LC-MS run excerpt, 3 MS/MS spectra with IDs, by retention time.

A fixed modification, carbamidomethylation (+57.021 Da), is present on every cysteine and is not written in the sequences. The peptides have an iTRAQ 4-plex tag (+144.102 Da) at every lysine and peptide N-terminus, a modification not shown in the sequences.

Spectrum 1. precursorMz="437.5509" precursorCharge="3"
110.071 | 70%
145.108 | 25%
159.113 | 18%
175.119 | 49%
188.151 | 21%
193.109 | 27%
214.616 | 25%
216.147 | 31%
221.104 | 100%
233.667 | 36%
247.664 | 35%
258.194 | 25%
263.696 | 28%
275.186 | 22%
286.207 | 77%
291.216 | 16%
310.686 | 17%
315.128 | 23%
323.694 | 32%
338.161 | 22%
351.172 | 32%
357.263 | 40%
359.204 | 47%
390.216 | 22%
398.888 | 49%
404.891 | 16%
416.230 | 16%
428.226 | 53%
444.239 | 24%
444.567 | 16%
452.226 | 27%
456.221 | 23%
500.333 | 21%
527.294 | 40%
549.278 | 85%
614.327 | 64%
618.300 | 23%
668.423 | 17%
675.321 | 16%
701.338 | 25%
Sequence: LVHTS[Phospho]PNYR
Chance of being right: 90%
Backbone bonds with an ion: 6 of 8
Source protein: Probable E3 ubiquitin-protein ligase HERC1 (HERC1, Q15751)
Fragment ions:
110.071 | 70% = Imm-H
145.108 | 25% = tag ion
159.113 | 18% = none
175.119 | 49% = y1
188.151 | 21% = none
193.109 | 27% = none
214.616 | 25% = none
216.147 | 31% = none
221.104 | 100% = none
233.667 | 36% = none
247.664 | 35% = b3++
258.194 | 25% = b1
263.696 | 28% = none
275.186 | 22% = none
286.207 | 77% = none
291.216 | 16% = none
310.686 | 17% = none
315.128 | 23% = none
323.694 | 32% = none
338.161 | 22% = none
351.172 | 32% = none
357.263 | 40% = b2
359.204 | 47% = none
390.216 | 22% = none
398.888 | 49% = none
404.891 | 16% = prec-H3PO4+++
416.230 | 16% = none
428.226 | 53% = none
444.239 | 24% = none
444.567 | 16% = none
452.226 | 27% = y3
456.221 | 23% = none
500.333 | 21% = none
527.294 | 40% = none
549.278 | 85% = y4
614.327 | 64% = none
618.300 | 23% = y5-H3PO4
668.423 | 17% = none
675.321 | 16% = none
701.338 | 25% = none

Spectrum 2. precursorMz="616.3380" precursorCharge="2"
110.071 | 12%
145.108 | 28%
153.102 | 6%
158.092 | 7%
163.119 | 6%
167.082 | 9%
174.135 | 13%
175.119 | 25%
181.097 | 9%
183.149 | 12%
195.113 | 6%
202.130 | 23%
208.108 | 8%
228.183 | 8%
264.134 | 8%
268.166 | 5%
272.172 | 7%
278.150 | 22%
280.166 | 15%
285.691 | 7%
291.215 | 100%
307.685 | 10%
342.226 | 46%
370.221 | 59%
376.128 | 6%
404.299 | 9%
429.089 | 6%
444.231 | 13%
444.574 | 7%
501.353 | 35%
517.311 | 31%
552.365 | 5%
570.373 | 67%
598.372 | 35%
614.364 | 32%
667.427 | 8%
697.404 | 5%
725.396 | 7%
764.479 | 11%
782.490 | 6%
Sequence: GPAPPS[Phospho]PLK
Chance of being right: 98%
Backbone bonds with an ion: 5 of 8
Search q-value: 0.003
Source protein: Solute carrier family 41 member 1 (SLC41A1, Q8IVJ1)
Fragment ions:
110.071 | 12% = none
145.108 | 28% = tag ion
153.102 | 6% = none
158.092 | 7% = none
163.119 | 6% = none
167.082 | 9% = none
174.135 | 13% = a1
175.119 | 25% = none
181.097 | 9% = none
183.149 | 12% = none
195.113 | 6% = int(PP)
202.130 | 23% = b1
208.108 | 8% = none
228.183 | 8% = none
264.134 | 8% = none
268.166 | 5% = none
272.172 | 7% = none
278.150 | 22% = none
280.166 | 15% = none
285.691 | 7% = y4-H3PO4++
291.215 | 100% = y1
307.685 | 10% = none
342.226 | 46% = a3
370.221 | 59% = b3
376.128 | 6% = none
404.299 | 9% = y2
429.089 | 6% = none
444.231 | 13% = none
444.574 | 7% = none
501.353 | 35% = y3
517.311 | 31% = none
552.365 | 5% = none
570.373 | 67% = y4-H3PO4
598.372 | 35% = none
614.364 | 32% = none
667.427 | 8% = y5-H3PO4
697.404 | 5% = none
725.396 | 7% = none
764.479 | 11% = y6-H3PO4
782.490 | 6% = none

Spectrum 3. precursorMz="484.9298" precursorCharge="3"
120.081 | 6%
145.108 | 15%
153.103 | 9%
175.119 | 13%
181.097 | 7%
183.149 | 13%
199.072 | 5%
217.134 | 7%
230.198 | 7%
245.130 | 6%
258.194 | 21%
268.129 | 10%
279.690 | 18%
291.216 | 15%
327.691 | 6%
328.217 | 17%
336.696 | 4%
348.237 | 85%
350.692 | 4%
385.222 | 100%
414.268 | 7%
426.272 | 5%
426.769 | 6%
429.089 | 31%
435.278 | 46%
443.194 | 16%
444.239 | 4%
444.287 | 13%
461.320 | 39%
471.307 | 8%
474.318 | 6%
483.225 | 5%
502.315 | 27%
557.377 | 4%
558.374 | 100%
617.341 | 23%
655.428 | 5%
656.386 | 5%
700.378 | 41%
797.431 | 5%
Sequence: LPFDT[Phospho]PPIGK
Chance of being right: 99%
Backbone bonds with an ion: 8 of 9
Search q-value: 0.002
Source protein: Selenocysteine insertion sequence-binding protein 2-like (SECISBP2L, Q93073)
Fragment ions:
120.081 | 6% = Imm-F
145.108 | 15% = tag ion
153.103 | 9% = none
175.119 | 13% = none
181.097 | 7% = none
183.149 | 13% = none
199.072 | 5% = none
217.134 | 7% = int(PF-CO)
230.198 | 7% = a1
245.130 | 6% = int(PF)
258.194 | 21% = b1
268.129 | 10% = none
279.690 | 18% = y4++
291.216 | 15% = y1
327.691 | 6% = none
328.217 | 17% = y5++
336.696 | 4% = none
348.237 | 85% = y2
350.692 | 4% = none
385.222 | 100% = none
414.268 | 7% = none
426.272 | 5% = none
426.769 | 6% = none
429.089 | 31% = none
435.278 | 46% = none
443.194 | 16% = none
444.239 | 4% = none
444.287 | 13% = none
461.320 | 39% = y3
471.307 | 8% = none
474.318 | 6% = a3
483.225 | 5% = none
502.315 | 27% = b3
557.377 | 4% = none
558.374 | 100% = y4
617.341 | 23% = b4
655.428 | 5% = y5
656.386 | 5% = none
700.378 | 41% = b5-H3PO4
797.431 | 5% = b6-H3PO4

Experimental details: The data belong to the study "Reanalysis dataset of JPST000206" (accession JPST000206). The sample analysed here came from Homo sapiens. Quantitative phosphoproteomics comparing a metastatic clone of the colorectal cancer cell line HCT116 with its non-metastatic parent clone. Sample details: strain: HCT116; material: cells; extract: IMAC phosphopeptide enrichment; itraq mix: metastatic clone (116, 117) and non-metastatic parent clone (114, 115). The digestion used trypsin. The spectra were recorded on LTQ Orbitrap Velos.